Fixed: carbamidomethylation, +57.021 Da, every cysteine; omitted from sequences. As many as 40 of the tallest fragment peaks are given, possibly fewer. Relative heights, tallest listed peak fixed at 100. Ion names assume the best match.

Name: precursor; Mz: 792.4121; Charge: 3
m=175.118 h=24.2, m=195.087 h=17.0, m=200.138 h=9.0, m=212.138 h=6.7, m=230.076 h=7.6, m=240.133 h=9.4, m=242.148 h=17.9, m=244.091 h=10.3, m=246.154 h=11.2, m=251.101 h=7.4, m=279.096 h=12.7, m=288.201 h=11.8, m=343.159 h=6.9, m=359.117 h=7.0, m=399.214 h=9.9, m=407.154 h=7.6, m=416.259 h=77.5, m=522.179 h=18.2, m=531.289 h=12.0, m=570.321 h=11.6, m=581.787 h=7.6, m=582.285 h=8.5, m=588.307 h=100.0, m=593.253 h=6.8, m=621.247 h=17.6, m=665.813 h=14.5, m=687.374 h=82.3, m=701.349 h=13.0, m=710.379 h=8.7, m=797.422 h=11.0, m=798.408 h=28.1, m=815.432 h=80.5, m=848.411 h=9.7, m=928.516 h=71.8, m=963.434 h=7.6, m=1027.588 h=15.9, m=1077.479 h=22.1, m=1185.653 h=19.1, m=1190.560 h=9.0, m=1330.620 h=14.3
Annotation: 175.12 is y1; 230.08 is int(DN); 242.15 is int(LQ); 244.09 is int(DQ); 246.15 is y2; 251.10 is a2; 279.10 is b2; 343.16 is int(QDV); 359.12 is int(DQD); 399.21 is y8-H2O^2+; 407.15 is b3; 416.26 is y4; 522.18 is b4; 531.29 is y5; 588.31 is y6; 593.25 is a5; 621.25 is b5; 665.81 is b12-H2O^2+; 687.37 is y7; 797.42 is y8-H2O; 798.41 is y8-NH3; 815.43 is y8; 848.41 is b7; 928.52 is y9; 963.43 is b8; 1027.59 is y10; 1077.48 is b9; 1185.65 is y12; 1190.56 is b10; 1330.62 is b12-H2O
First choice: YDQDVKVDNIGTVLQVGDGIAR
Match probability: 0.99
Also possible: n/a
Mass error: +0.7 ppm | Share of listed intensity explained: 88% | Bond coverage: 17 of 21 | Organism: Phaeodactylum tricornutum | Observed mass: 2374.214 Da

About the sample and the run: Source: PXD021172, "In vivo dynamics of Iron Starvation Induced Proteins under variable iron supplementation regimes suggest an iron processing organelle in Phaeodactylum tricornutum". This one is from Phaeodactylum tricornutum. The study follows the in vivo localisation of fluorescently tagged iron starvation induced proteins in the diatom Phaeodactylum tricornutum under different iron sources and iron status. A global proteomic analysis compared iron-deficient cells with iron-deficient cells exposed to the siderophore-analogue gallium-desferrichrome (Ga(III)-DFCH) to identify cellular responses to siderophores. Sample conditions: material: cells. Protein digestion was performed with trypsin. Which instrument? Q Exactive Plus.